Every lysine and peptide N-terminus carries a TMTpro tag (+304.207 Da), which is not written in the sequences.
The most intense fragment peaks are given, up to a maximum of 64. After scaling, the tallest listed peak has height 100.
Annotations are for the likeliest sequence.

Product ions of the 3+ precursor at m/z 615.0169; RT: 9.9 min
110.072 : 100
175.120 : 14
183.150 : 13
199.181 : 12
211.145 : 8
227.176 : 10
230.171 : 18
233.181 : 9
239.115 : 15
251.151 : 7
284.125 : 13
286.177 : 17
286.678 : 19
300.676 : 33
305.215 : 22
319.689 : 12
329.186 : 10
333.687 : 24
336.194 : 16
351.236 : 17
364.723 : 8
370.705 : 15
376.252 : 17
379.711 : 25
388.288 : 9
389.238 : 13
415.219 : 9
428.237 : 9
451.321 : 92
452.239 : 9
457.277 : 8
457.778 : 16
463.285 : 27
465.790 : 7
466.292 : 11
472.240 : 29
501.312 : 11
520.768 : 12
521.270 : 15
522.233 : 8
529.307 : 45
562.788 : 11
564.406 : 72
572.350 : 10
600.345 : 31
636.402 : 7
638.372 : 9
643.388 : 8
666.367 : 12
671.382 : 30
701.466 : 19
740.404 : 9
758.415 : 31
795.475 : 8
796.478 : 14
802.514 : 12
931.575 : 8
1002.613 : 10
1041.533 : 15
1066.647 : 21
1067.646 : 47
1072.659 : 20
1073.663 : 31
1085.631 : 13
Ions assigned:
451.321 → y1 +K
564.406 → y2 +L
701.466 → y3 +H
351.236 → y3++
802.514 → y4 +T
1085.631 → y7 +PAD
376.252 → b1 +A
463.285 → b2 +S
600.345 → b3 +H
300.676 → b3++
671.382 → b4 +A
336.194 → b4++
758.415 → b5 +S
379.711 → b5++
428.237 → b6++ +P
1041.533 → b8 +AD
521.270 → b8++
740.404 → b5-H2O
370.705 → b5-H2O++
562.788 → b9-H2O++
572.350 → a3
643.388 → a4
239.115 → TH internal
251.151 → HL internal
284.125 → PAD internal
522.233 → PADTH internal
110.072 → imm H
305.215 → tag ion
First choice: ASHASPADTHLK
ID confidence: firm, 99%
Mods: only the fixed ones
Calculated mass: 1842.0245 Da
Mass error: +2.4 ppm
Backbone bonds with an ion: 10 of 11
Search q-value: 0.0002
From protein: Homer protein homolog 2 (Homer2, Q9QWW1)

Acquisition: Source organism: Mus musculus. Conditions of this sample: material: heart tissue; fraction: 31. The digest was prepared with trypsin. The instrument was Q Exactive HF, and the fragmentation method was HCD.